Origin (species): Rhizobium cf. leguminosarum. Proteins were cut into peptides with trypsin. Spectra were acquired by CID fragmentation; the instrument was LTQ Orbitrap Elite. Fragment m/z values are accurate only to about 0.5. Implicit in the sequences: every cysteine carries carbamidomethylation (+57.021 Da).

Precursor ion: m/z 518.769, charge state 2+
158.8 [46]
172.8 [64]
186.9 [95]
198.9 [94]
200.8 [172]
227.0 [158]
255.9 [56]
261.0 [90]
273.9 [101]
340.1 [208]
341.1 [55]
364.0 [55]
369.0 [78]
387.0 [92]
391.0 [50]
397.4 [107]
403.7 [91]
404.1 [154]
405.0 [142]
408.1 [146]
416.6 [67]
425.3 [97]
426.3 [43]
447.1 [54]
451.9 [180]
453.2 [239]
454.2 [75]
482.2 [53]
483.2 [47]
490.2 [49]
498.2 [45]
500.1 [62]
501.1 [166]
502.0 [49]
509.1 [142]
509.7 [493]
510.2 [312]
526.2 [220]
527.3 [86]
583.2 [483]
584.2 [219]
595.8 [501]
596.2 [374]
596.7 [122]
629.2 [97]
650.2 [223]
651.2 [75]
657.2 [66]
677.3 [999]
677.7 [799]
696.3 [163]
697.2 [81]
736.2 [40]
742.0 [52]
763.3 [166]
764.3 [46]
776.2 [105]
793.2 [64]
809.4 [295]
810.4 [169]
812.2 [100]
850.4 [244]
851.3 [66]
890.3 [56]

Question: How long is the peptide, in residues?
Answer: It contains 9 residues.

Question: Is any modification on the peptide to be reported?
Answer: No, there is none to report.

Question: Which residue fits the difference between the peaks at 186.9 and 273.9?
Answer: Delta = 87.0; match: serine (S) (residue mass 87.0).

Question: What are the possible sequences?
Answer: {"DASLELFNK": "98%"}

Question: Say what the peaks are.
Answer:
186.9	b2
255.9	b3-H2O
261.0	y2
273.9	b3
369.0	b4-H2O
387.0	b4
391.0	y3-NH3
408.1	y3
498.2	b5-H2O
509.7	p-H2O^2
629.2	b6
650.2	y5
651.2	y5 iso1
763.3	y6
764.3	y6 iso1
776.2	b7
850.4	y7
851.3	y7 iso1
890.3	b8

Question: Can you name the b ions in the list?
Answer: b2, b3, b4, b6, b7 and b8.

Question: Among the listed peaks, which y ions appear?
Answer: y2, y3, y5, y6 and y7.

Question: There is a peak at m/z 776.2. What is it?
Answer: Peak at m/z 776.2, assigned b7: the first 7 residues (DASLELF), charge 1+.

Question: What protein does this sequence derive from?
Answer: Probable sugar-binding periplasmic protein (A4U53_14795, A0A179BY87, Rhizobium leguminosarum), residues 92 to 100; number of other genes with the same peptide: 14.